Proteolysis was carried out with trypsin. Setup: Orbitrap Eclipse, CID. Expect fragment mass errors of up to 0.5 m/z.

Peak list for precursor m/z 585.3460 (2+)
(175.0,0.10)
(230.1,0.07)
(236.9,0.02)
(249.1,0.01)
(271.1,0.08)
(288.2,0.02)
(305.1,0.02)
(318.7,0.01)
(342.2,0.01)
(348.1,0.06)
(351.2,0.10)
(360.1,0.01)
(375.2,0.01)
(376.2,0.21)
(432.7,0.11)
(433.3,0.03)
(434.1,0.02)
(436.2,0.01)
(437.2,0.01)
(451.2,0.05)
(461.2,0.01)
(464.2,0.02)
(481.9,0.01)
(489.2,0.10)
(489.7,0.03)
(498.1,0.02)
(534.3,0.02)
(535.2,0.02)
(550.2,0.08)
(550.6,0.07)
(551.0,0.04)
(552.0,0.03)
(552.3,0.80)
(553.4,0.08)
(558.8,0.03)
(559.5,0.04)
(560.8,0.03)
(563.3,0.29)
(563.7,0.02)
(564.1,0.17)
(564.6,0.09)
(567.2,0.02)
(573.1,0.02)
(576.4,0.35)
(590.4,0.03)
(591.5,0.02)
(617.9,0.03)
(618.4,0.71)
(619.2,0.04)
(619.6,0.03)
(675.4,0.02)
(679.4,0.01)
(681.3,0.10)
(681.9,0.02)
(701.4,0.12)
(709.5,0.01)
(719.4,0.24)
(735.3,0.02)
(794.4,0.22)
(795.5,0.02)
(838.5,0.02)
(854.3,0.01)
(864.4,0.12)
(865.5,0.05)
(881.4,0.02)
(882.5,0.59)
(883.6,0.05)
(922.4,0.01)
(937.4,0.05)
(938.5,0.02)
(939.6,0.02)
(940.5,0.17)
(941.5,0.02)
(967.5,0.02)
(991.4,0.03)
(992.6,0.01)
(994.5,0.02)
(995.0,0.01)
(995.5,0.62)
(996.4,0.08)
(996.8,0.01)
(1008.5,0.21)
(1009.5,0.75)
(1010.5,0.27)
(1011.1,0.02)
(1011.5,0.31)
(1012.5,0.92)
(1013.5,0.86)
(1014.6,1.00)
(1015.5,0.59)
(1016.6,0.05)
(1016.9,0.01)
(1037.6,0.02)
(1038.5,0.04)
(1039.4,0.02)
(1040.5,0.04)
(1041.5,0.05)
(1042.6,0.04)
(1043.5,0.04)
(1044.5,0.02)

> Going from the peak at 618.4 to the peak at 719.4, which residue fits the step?
Taking the difference yields 101.0, in agreement with threonine (T), residue mass 101.0.

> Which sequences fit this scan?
{"[TMTpro]-AIETYIR": 0.99}

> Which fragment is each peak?
175.0 y1+
271.1 y2-NH3+
288.2 y2+
348.1 a1+
376.2 b1+
433.3 y3-H2O+
451.2 y3+
489.2 b2+
534.3 y4-H2O+
535.2 y4-NH3+
552.3 y4+
553.4 y4+ isotope
576.4 precursor-H2O++
590.4 a3+
618.4 b3+
681.3 y5+
701.4 b4-H2O+
719.4 b4+
794.4 y6+
795.5 y6+ isotope
864.4 b5-H2O+
865.5 b5-H2O+ isotope
882.5 b5+
883.6 b5+ isotope
995.5 b6+
996.4 b6+ isotope

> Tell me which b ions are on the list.
b1, b2, b3, b4, b5 and b6.